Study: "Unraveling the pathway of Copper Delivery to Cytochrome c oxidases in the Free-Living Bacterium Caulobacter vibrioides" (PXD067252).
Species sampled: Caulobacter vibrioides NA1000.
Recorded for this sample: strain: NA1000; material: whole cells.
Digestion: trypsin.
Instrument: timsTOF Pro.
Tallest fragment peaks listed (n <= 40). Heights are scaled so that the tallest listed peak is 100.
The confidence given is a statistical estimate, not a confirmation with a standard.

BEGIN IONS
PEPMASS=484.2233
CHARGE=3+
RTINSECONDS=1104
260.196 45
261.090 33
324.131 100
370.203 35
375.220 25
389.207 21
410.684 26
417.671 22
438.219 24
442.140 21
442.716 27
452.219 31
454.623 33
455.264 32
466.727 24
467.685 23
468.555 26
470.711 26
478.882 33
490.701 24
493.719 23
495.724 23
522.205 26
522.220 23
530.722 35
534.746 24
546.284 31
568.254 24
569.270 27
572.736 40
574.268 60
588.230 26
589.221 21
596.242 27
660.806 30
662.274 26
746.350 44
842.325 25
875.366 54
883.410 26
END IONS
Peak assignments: {"260.20": "y2 +LK", "375.22": "y3 +D", "746.35": "y6 +NC(cam)P", "883.41": "y7 +H", "568.25": "b5", "596.24": "b10^2"}
Candidate: MGEHLHNC(cam)PDLK
Est. probability: 90%
Next best: -
Precursor error: -0.8 ppm; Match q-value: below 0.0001; Species: Caulobacter vibrioides; Neutral mass: 1449.648 Da; Stretches of unproven order: M1-L5, N7-P9, L11-K12